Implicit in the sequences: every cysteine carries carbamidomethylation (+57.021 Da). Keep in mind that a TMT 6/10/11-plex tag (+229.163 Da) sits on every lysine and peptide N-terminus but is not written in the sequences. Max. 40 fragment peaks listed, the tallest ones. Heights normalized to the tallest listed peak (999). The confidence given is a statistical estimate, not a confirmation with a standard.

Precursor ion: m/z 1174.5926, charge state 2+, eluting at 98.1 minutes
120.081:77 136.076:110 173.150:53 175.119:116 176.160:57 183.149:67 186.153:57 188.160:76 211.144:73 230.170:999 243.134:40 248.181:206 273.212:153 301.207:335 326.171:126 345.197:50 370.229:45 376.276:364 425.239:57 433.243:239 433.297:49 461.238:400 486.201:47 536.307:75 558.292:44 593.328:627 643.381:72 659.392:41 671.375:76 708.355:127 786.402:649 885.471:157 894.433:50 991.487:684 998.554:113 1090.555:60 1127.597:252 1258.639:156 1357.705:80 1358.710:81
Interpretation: ACPLDVLEMVPWDGCK
Probability correct: 0.99
Mods: only the fixed ones
Elemental formula: C98[13C]8H168N22[15N]2O29S3
Monoisotopic mass: 2347.1780 Da
Error: -3.1 ppm
Intensity explained: 87%
Bonds covered: 15 of 15
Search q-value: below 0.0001
Protein match: Photosystem I iron-sulfur center (psaC, Q31QV2)
Species: Synechococcus elongatus
Residues whose order the peaks leave open: none
Fragment ions:
ion	m/z
internal PL-CO	183.149
internal PL	211.144
cleaved tag	230.170
internal LE	243.134
a1	273.212
b1	301.207
internal PLD	326.171
y1	376.276
internal PLDV	425.239
a2	433.243
b2	461.238
internal CPLD	486.201
y2	536.307
b3	558.292
y3	593.328
a4	643.381
b4	671.375
y4	708.355
b5	786.402
b6	885.471
y5	894.433
y6	991.487
b7	998.554
y7	1090.555
b8	1127.597
b9	1258.639
b10	1357.705
b10 M+1	1358.710

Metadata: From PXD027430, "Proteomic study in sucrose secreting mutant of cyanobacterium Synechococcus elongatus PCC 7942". The sample derives from Synechococcus elongatus PCC 7942 = FACHB-805. The sample: strain: PCC 7942. The enzyme used for digestion was trypsin. Instrument for these spectra: Q Exactive HF.